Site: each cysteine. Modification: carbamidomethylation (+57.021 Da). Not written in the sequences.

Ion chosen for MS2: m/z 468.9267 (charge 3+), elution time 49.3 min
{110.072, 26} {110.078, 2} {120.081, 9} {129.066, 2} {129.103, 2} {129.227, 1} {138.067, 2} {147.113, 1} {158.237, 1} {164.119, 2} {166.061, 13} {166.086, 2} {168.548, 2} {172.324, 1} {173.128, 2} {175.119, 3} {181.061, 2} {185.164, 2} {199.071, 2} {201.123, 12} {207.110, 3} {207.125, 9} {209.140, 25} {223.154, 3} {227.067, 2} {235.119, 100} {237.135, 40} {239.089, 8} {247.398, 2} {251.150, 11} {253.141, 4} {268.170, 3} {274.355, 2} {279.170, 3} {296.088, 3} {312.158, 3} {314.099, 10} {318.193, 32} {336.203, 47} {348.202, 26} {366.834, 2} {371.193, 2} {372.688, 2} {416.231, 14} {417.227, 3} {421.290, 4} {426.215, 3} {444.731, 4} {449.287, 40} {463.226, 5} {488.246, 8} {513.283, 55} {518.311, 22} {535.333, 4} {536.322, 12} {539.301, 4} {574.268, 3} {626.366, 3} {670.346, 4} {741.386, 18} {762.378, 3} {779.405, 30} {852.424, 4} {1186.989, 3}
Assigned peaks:
- internal PH, 235.12
- y4, 513.28
- b3, 336.20
- b4, 449.29
- b2, 237.14
- b3-H2O, 318.19
- b7, 779.41
- internal IPH, 348.20
- imm. H, 110.07
- a2, 209.14
- b5-H2O, 518.31
- y6, 741.39
- y3, 416.23
- b5, 536.32
- internal LS, 201.12
- internal HI, 251.15
- internal PH-CO, 207.13
- imm. F, 120.08
- internal DIPH, 463.23
- y7-NH3, 852.42
- a4, 421.29
- y2, 279.17
- y5, 626.37
- b7-NH3, 762.38
- internal HI-CO, 223.15
- y1, 166.09
- internal LS-CO, 173.13
Sequence: HVVLSQDIPHIF, near certain
PTMs: none
Elemental formula: C66H101N17O17
Share of listed intensity explained: 82%
Measured neutral mass: 1403.758 Da
Residues whose order the peaks leave open: H1-V2

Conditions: The biological source of the sample is Homo sapiens. Method used for fragmentation: HCD.